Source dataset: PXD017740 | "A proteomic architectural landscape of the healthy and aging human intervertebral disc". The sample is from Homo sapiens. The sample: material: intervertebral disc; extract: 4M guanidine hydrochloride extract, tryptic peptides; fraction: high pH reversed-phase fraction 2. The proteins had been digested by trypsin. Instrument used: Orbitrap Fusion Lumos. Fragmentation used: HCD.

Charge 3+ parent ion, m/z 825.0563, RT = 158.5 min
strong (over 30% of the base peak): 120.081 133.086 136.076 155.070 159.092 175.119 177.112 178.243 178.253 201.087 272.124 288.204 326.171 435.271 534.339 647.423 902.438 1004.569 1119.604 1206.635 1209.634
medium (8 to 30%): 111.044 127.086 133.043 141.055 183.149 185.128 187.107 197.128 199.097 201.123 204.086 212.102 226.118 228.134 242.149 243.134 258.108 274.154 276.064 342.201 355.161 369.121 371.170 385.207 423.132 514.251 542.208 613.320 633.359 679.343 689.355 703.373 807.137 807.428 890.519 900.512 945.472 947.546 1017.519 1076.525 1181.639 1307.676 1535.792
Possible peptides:
#1 AEALEVFC(+57.02)DMTSDGGGWIVFLR - 99%
Chemical formula: C110H165N27O34S2; Calculated monoisotopic mass: 2472.1454 Da; Backbone bonds with an ion: 16 of 21; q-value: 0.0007; Species: Homo sapiens; Precursor neutral mass: 2472.147 Da; Order not fixed by the main ion series: A1-E2, F7-M10, G16-W17
Peak identities:
y1 175.12
y2 288.20
y3 435.27
y4 534.34
y5 647.42
y7 890.52
y8 947.55
y9 1004.57
y10 1119.60
y11 1206.64
y12 1307.68
b2 201.09
b3 272.12
b4 385.21
b5 514.25
b6 613.32
int(LEV) 342.20
int(FC(+57.02)D) 423.13
Imm-F 120.08
Imm-C(cam) 133.04
Imm-W 159.09